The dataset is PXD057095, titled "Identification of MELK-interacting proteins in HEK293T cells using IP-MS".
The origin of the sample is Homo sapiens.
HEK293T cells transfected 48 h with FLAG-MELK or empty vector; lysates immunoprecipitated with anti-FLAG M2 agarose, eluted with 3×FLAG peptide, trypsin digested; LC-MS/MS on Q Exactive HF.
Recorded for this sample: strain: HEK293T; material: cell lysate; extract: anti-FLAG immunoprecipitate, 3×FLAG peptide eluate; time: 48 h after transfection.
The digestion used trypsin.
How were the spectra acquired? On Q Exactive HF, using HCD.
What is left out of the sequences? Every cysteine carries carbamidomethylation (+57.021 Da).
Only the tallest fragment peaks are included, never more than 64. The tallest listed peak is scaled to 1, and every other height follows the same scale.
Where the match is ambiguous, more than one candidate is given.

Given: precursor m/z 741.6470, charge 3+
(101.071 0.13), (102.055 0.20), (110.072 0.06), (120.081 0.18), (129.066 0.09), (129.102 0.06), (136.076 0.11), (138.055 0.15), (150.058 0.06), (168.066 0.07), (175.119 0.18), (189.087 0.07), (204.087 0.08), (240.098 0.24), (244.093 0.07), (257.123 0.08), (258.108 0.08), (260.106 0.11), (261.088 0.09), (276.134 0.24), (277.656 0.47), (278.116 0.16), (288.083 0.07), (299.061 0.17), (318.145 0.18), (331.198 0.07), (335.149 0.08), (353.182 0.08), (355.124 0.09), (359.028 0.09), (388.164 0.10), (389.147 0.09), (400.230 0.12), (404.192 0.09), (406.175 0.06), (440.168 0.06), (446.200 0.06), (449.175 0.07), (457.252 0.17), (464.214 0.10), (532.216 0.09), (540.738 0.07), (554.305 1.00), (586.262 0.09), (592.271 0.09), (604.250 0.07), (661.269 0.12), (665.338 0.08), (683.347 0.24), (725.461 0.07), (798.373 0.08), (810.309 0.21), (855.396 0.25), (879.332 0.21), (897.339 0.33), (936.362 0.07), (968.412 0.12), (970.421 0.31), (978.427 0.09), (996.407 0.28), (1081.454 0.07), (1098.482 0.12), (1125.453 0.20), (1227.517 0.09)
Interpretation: MREDYDSVEQDGDEPGPQR (confidence 0.99)
Molecular formula: C89H135N27O38S
Precursor error: +0.4 ppm
Matched intensity: 63%
Cleavages seen: 13 of 18
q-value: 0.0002
Organism: Homo sapiens
Measured neutral mass: 2221.919 Da
Order not fixed by the main ion series: M1-D4, Y5-D6, P17-Q18
Marked peaks:
- imm(Q), 101.071
- imm(E), 102.055
- imm(Y), 136.076
- y1, 175.119
- internal-EQ-H2O, 240.098
- internal-QD, 244.093
- internal-EQ, 258.108
- y5²⁺, 277.656
- internal-DGD, 288.083
- y3, 400.230
- b7-H2O²⁺, 440.168
- b7²⁺, 449.175
- y4, 457.252
- b4, 532.216
- y10-H2O²⁺, 540.738
- y5, 554.305
- y6-H2O, 665.338
- y6, 683.347
- y7, 798.373
- b6, 810.309
- y8, 855.396
- b7-H2O, 879.332
- b7, 897.339
- a8, 968.412
- y9, 970.421
- b8, 996.407
- y10-NH3, 1081.454
- y10, 1098.482
- b9, 1125.453
- y11, 1227.517